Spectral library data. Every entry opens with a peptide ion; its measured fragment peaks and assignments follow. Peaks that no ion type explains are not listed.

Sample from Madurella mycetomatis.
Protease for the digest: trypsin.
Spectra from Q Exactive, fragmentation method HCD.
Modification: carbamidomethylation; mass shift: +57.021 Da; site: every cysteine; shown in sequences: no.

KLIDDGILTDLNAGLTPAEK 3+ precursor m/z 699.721
141.1023   66 [int(PA-CO)]
169.0966   131 [int(PA)]
171.1127   92 [int(GI)]
186.0876   92 [int(NA)]
187.1432   62 [int(LT-CO)]
197.1284   94 [int(LT-H2O)]
201.1231   196 [int(ID-CO)]
215.1383   139 [int(LT)]
217.0813   127 [int(TD)]
228.1333   98 [int(LN)]
229.1168   111 [int(ID)]
243.1085   73 [int(NAG)]
258.1447   177 [y2-H2O]
270.1441   75 [int(TPA)]
276.1549   151 [y2]
286.1395   224 [int(DGI)]
298.1399   283 [int(PAE)]
330.1643   97 [y3-NH3]
343.1988   59 [int(AGLT)]
347.1956   122 [y3]
355.2696   84 [b3]
401.1657   115 [int(IDDG)]
444.2455   999 [y4]
470.3005   81 [b4]
527.2834   62 [y5-H2O]
545.2908   237 [y5]
585.3298   80 [b5]
642.3437   206 [b6]
715.3959   364 [y7]
727.4330   121 [a7]
737.4125   59 [b7-H2O]
755.4297   653 [b7]
786.4330   204 [y8]
868.5104   134 [b8]
900.4819   209 [y9]
1084.5870   275 [b10]
Confidence: very strong, 99%

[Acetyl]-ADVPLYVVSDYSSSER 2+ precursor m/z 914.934
175.1186   430 [y1]
183.1492   688 [int(PL-CO)]
211.1437   999 [int(PL)]
229.0821   353 [b2]
300.1549   211 [a3]
328.1503   589 [b3]
374.1657   150 [y3-NH3]
374.2057   801 [int(PLY)]
425.2030   371 [b4]
473.2759   351 [int(VPLY)]
728.3196   861 [y6]
843.3459   287 [y7]
930.3805   681 [y8]
1029.4460   660 [y9]
1128.5033   912 [y10]
1501.7023   753 [y13]
Confidence: very strong, 99%

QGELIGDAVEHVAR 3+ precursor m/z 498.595
143.1180   102 [int(IG-CO)]
158.0922   98 [a2]
168.0767   164 [b2-H2O]
169.0606   151 [b2-NH3]
171.1126   83 [int(IG)]
173.0552   83 [int(GD)]
175.1189   398 [y1]
186.0872   75 [b2]
187.0709   116 [int(GE)]
209.1394   132 [int(HV-CO)]
215.1391   109 [int(EL-CO)]
237.1343   228 [int(HV)]
241.6445   198 [y4^2]
243.1330   60 [int(EL)]
244.0924   279 [int(GDA)]
246.1560   250 [y2]
249.0977   173 [int(EH-H2O)]
267.1086   134 [int(EH)]
286.1393   121 [int(IGD)]
297.1192   238 [b3-H2O]
297.1583   144 [y5-H2O^2]
298.1022   232 [b3-NH3]
306.1650   66 [y5^2]
315.1295   125 [b3]
345.2241   370 [y3]
348.1669   83 [int(VEH-H2O)]
355.7009   63 [y6^2]
366.1783   180 [int(VEH)]
391.2187   87 [y7^2]
410.2029   250 [b4-H2O]
465.2551   112 [y4-NH3]
477.2422   125 [y9^2]
482.2832   750 [y4]
523.2860   80 [b5-H2O]
593.3146   120 [y5-H2O]
594.3042   82 [y5-NH3]
611.3257   999 [y5]
695.3356   388 [b7-H2O]
710.3940   333 [y6]
766.3702   150 [b8-H2O]
781.4313   309 [y7]
896.4497   115 [y8]
953.4788   531 [y9]
1066.5691   74 [y10]
Confidence: very strong, 99%